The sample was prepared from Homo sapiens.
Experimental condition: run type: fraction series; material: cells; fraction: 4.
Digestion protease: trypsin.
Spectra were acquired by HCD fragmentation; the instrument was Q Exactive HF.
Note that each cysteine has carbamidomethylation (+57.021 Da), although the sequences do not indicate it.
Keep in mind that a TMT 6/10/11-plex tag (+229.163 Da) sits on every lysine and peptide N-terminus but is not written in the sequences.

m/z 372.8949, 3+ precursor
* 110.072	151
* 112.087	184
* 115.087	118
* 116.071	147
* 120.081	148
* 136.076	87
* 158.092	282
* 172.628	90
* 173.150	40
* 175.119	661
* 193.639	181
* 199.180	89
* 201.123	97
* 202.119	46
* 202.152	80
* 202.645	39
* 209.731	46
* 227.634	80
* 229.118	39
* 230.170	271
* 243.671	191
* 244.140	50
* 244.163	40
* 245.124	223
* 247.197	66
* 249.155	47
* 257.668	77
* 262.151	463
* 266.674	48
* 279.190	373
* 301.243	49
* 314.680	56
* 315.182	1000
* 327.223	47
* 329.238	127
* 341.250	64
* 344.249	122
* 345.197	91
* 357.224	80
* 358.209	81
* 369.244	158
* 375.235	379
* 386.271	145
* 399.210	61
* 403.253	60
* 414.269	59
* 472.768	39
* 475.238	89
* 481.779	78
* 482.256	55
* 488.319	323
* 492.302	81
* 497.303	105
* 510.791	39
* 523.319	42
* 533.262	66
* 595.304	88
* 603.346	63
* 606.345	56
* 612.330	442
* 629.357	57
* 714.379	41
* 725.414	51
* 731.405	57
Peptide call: RQDLLSR (99%)
PTMs: only the fixed ones; Formula: C44[13C]4H86N15[15N]O14; Precursor mass error: +1.3 ppm; Bonds covered: 6 of 6; Species: Homo sapiens; Neutral mass: 1115.663 Da; Residues the ladder does not order: none
Peaks accounted for: {"imm(R-NH3)": 112.087, "y1-NH3": 158.092, "y1": 175.119, "b1++": 193.639, "LS internal": 201.123, "DL internal": 229.118, "cleaved tag": 230.170, "y2-H2O": 244.140, "y2-NH3": 245.124, "b2-NH3++": 249.155, "b2++": 257.668, "y2": 262.151, "b3++": 315.182, "y3-H2O": 357.224, "y3-NH3": 358.209, "y3": 375.235, "b1": 386.271, "y4": 488.319, "b2-NH3": 497.303, "y5": 603.346, "b3-NH3": 612.330, "b3": 629.357, "y6-NH3": 714.379, "b4-NH3": 725.414, "y6": 731.405}